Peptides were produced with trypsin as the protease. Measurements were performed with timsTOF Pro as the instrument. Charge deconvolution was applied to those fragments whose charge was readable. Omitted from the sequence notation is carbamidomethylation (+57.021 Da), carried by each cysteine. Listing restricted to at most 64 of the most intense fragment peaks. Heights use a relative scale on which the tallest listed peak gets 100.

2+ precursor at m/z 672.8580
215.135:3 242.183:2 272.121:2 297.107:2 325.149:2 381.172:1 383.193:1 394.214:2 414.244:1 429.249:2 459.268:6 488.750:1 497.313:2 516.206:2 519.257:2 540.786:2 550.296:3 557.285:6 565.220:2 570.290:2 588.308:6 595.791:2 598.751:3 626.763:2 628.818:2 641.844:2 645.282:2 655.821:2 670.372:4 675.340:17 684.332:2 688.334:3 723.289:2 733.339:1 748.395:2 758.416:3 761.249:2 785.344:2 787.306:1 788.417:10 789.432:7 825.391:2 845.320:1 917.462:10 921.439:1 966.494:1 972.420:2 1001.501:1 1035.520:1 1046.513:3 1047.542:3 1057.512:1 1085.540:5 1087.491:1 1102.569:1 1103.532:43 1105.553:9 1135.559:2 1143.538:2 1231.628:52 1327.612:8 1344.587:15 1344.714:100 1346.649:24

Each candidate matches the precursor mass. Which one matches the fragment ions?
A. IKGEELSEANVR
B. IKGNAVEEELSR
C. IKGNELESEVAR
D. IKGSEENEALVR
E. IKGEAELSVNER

A, peptide IKGEELSEANVR. Ion types: b and y; matched: 11 for A, 4 for B, 5 for C, 4 for D and 5 for E.

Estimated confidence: 0.99
What each peak is: b2 (242.18); y4 (459.27); b5 (557.29); y5-H2O (570.29); y5 (588.31); b6 (670.37); y6 (675.34); y7 (788.42); y8 (917.46); y9 (1046.51); y10-H2O (1085.54); y10 (1103.53); y11 (1231.63); prec (1344.71)